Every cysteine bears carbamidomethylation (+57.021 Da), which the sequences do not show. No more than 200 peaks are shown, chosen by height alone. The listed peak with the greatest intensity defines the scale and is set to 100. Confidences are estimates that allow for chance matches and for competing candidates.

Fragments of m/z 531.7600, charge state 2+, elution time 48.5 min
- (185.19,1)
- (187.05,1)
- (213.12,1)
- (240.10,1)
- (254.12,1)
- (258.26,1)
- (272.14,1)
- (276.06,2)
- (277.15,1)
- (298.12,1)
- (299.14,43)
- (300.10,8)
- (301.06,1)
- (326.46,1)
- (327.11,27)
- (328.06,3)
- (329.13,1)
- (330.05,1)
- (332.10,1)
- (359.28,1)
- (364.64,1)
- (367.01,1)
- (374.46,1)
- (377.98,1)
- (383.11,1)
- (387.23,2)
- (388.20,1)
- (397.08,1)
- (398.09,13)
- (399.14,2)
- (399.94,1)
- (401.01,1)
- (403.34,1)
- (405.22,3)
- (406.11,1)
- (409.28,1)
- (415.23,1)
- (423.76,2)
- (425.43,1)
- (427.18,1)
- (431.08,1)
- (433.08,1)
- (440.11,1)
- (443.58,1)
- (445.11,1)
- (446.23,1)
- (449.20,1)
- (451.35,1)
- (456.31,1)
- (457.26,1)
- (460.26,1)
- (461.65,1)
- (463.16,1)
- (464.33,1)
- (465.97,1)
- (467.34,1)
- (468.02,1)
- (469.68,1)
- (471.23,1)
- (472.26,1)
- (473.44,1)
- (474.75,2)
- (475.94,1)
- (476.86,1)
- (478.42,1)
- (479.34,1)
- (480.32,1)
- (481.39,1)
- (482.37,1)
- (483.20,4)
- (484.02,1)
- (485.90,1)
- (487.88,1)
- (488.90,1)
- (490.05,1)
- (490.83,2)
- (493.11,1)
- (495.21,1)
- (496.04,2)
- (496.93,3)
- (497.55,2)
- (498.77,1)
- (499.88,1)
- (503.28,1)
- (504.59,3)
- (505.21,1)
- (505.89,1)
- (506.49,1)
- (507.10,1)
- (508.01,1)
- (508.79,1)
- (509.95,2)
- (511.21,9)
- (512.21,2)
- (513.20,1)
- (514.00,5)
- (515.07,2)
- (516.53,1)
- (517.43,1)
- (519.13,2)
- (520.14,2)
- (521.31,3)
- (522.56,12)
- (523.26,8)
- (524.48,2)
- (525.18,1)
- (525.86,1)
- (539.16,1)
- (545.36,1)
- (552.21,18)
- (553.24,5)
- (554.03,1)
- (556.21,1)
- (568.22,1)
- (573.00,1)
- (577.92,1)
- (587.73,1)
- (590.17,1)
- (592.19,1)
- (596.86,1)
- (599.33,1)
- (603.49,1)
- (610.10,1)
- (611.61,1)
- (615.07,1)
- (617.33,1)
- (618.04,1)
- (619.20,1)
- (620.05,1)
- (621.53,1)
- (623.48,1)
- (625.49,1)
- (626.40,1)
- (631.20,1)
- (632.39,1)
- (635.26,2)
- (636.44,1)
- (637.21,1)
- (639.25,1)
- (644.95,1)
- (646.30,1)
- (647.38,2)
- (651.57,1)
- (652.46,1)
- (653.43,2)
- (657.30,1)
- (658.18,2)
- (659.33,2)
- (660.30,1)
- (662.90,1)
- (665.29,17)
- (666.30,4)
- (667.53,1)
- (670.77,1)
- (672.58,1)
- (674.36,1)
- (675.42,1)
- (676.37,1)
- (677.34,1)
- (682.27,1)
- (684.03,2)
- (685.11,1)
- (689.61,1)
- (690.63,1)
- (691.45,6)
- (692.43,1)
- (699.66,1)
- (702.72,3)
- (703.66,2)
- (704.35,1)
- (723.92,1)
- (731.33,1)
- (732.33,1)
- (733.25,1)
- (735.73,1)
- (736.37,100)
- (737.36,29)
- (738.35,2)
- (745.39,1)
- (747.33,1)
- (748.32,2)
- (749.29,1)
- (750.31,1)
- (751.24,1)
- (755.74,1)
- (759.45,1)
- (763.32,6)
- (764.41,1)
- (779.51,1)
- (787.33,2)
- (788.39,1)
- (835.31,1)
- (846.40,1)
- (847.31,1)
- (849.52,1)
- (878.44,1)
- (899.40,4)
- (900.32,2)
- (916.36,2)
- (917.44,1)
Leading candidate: YYAIFEEK (99%)
Formula: C52H71N9O15; Intensity explained: 61%; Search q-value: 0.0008; Neutral mass: 1061.505 Da; Order not shown by the fragments: E7-K8
Ions assigned: y6 at 736.37, a2 at 299.14, y6+i at 737.36, b2 at 327.11, y4 at 552.21, y5 at 665.29, b3 at 398.09, prec-H2O^2 at 522.56, b4 at 511.21, y4+i at 553.24, y7 at 899.40, a4 at 483.20, y5+i at 666.30, y3 at 405.22, b6 at 787.33, y2 at 276.06, b5 at 658.18, y5-H2O at 647.38, y7+i at 900.32, b4+i at 512.21, b3+i at 399.14, b6+i at 788.39, y3+i at 406.11

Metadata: Digested with trypsin. Peptide fragmentation: CID. Fragment m/z values are accurate only to about 0.5.